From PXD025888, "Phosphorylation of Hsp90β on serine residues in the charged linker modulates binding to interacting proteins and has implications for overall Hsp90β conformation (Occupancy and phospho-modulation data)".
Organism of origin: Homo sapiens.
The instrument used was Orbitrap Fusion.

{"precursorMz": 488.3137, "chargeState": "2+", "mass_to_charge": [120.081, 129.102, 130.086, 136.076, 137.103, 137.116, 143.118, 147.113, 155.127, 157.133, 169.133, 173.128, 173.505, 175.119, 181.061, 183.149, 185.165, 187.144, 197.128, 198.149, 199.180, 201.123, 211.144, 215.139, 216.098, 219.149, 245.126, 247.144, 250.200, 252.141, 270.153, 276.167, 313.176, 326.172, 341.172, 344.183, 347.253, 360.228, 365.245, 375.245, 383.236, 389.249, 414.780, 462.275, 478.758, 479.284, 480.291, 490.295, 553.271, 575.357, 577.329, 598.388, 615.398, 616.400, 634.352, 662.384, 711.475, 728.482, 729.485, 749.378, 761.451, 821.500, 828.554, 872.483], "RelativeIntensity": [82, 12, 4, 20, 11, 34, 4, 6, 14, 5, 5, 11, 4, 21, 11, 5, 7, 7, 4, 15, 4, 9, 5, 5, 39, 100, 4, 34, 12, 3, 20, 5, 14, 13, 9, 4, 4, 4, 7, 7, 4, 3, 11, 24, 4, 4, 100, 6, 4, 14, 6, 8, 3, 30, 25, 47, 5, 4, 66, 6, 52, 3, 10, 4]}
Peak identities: y1+ (155.13) | y2+ (270.15) | y3+ (383.24) | y4+ (480.29) | y5+ (616.40) | y6+ (729.49) | y6++ (365.25) | y7+ (828.55) | y7++ (414.78) | b2+ (247.14) | b3+ (360.23) | b7+ (821.50) | y1-H2O+ (137.12) | y2-H2O+ (252.14) | y4-H2O+ (462.28) | y5-H2O+ (598.39) | y6-H2O+ (711.48) | a2+ (219.15) | internal PI-CO (183.15) | internal PI (211.14) | internal IK(+8.01) (250.20) | internal PID (326.17) | internal IK(+8.01)P (347.25) | F immonium (120.08)
Match: FVIK(+8.01)PIDK(+8.01) (confidence 99%)
Mods: a heavy SILAC label on K4 and a heavy SILAC label on K8; Formula: C35[13C]12H78N6[15N]4O11; Intensity explained: 58%; Residues whose order the peaks leave open: none